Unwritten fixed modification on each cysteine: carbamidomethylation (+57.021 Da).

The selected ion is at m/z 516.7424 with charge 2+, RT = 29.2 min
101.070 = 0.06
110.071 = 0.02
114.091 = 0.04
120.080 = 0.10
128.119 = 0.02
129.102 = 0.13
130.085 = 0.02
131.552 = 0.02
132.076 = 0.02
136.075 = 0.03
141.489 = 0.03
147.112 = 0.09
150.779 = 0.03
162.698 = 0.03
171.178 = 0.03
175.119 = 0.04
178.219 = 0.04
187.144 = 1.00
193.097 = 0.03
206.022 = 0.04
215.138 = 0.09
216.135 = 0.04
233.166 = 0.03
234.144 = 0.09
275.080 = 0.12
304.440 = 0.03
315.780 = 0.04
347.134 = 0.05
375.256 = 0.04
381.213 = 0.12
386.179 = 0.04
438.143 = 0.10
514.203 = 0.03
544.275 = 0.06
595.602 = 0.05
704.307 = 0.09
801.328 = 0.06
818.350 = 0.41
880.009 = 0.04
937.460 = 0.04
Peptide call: TINCYFSK
Estimated confidence: almost certain, 99%
Elemental formula: C46H69N11O14S | Calculated monoisotopic mass: 1031.4746 Da | Matched intensity: 75% | Backbone bonds with an ion: 6 of 7 | Protein: UBA/THIF-type NAD/FAD binding protein (Fjoh_2776, A5FG62) | Location: 164-171 | Residues whose order the peaks leave open: T1-I2
Fragment ions: 147.112 y(1) +K, 234.144 y(2) +S, 381.213 y(3) +F, 544.275 y(4) +Y, 704.307 y(5) +C, 818.350 y(6) +N, 215.138 b(2) +TI, 129.102 y(1)-18, 130.085 y(1)-17, 216.135 y(2)-18, 801.328 y(6)-17, 187.144 a(2), 275.080 int. NC, 438.143 int. NCY, 120.080 Imm-F, 136.075 Imm-Y

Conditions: The biological source of the sample is Flavobacterium johnsoniae UW101. Sample details: strain: UW101; extract: SDS-PAGE gel bands, trypsin digest. The digesting enzyme was trypsin. Tandem mass spectra were obtained on Orbitrap Fusion Lumos.